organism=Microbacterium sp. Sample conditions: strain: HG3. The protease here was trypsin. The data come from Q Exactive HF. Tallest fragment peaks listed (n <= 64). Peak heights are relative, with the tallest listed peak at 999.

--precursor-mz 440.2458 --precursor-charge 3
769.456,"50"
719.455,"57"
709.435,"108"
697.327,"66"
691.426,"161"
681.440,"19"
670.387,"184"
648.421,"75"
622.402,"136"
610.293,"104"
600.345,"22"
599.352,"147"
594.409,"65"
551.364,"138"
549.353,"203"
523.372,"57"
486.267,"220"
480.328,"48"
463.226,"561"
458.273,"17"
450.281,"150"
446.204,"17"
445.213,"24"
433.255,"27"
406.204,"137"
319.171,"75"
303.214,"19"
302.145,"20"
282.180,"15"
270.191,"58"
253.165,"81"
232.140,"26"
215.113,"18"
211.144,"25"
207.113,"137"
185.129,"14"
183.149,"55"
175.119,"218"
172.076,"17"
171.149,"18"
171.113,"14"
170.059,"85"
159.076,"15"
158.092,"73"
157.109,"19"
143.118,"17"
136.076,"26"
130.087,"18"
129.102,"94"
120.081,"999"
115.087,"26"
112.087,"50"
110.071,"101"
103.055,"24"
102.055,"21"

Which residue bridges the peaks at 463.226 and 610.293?
They sit 147.067 apart, and that matches phenylalanine (F) (residue mass 147.068).

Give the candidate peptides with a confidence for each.
LRPLAASFGSSGR
Match confidence: secure, 99%

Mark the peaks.
- y1 +R, 175.119
- y2 +G, 232.140
- y3 +S, 319.171
- y4 +S, 406.204
- y5 +G, 463.226
- y6 +F, 610.293
- y7 +S, 697.327
- b2 +LR, 270.191
- b4 +PL, 480.328
- b5 +A, 551.364
- b6 +A, 622.402
- b7 +S, 709.435
- y1-H2O, 157.109
- y1-NH3, 158.092
- y2-NH3, 215.113
- y3-NH3, 302.145
- y5-H2O, 445.213
- b2-NH3, 253.165
- b7-H2O, 691.426
- a5, 523.372
- a6, 594.409
- a7, 681.440
- internal AS, 159.076
- internal PL-CO, 183.149
- internal LA, 185.129
- internal PL, 211.144
- internal PLA, 282.180
- immonium R-NH3, 112.087
- immonium F, 120.081
Likely also present: RVTEIAVVFKR [z=3] - y2 303.214, y3 450.281, b4 486.267, y4 549.353, b5 599.352, y5 648.421, b6 670.387, y6 719.455, b7 769.456